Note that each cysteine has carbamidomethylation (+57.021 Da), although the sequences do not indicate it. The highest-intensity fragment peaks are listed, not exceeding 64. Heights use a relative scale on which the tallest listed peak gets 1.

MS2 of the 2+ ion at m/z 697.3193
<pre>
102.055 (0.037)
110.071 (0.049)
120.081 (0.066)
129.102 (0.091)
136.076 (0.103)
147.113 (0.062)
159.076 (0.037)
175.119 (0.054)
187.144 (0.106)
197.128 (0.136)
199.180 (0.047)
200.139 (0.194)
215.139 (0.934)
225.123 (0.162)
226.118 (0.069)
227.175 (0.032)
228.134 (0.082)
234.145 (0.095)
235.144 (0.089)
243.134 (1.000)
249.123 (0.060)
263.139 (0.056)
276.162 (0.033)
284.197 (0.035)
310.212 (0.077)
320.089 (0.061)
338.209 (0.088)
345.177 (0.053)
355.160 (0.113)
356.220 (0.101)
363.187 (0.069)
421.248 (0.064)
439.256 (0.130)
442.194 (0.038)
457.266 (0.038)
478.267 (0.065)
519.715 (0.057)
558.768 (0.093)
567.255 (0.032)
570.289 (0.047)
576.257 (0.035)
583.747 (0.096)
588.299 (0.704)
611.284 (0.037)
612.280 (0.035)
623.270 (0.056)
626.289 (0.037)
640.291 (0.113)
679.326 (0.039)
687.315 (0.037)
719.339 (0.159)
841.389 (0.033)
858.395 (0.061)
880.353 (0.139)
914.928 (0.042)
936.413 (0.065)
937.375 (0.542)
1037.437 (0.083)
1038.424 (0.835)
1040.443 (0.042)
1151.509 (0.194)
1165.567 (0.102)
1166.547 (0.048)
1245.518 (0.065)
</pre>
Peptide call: no confident match

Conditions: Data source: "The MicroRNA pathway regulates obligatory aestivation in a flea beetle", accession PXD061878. Taxon: Psylliodes chrysocephalus. Experimental condition: material: whole body, adult females (pool of 4). Protein cleavage by trypsin. Spectra were recorded on Q Exactive using HCD fragmentation.